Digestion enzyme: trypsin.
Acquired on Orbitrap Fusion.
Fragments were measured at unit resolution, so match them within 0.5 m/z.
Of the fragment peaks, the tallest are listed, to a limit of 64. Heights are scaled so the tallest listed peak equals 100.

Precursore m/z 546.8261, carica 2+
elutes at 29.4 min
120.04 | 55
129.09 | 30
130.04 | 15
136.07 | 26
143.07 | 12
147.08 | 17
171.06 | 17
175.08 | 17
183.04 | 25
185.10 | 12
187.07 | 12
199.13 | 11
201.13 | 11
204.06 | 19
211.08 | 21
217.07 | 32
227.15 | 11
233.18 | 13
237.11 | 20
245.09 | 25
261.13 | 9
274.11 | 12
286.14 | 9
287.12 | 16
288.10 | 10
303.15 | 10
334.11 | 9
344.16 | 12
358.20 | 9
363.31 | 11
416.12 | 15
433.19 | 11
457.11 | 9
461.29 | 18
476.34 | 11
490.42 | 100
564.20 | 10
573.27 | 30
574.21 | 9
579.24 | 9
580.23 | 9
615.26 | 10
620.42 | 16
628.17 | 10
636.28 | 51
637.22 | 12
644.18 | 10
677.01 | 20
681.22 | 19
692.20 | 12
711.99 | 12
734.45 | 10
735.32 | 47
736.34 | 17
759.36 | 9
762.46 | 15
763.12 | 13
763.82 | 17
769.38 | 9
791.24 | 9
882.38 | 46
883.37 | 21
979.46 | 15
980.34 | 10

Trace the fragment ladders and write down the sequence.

The neutral mass is 1091.638 Da for the 2+ precursor at m/z 546.8261.

y ladder (C-terminus first), start = water + proton (19.018):
y1 147.08: +128.06 = K/Q
y2 204.06: +56.98 = G
y3 303.15: +99.09 = V
y4 416.12: +112.97 = L/I
y5 579.24: +163.12 = Y
y6 636.28: +57.04 = G
y7 735.32: +99.04 = V
y8 882.38: +147.06 = F
y9 979.46: +97.08 = P
Remaining mass between the last y ion and MH+: 113.18 = L/I

b ladder, starting at 1.007 for a proton, read from the N-terminus:
b2 211.08: +210.07 = tentatively L/I + P, order unknown
b3 358.20: +147.12 = F
b4 457.11: +98.91 = V

So the match is LPFVGYLVGK, and its mass works out to 1091.638 Da. The mass differences alone cannot distinguish L from I or K from Q.

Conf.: 99%
Peaks accounted for:
490.42 y9^2+
120.04 imm F
636.28 y6
735.32 y7
882.38 y8
129.09 y1-H2O
136.07 imm Y
183.04 a2
211.08 b2
883.37 y8 M+1
204.06 y2
736.34 y7 M+1
147.08 y1
979.46 y9
416.12 y4
187.07 y2-NH3
637.22 y6 M+1
303.15 y3
980.34 y9 M+1
457.11 b4
286.14 y3-NH3
579.24 y5
358.20 b3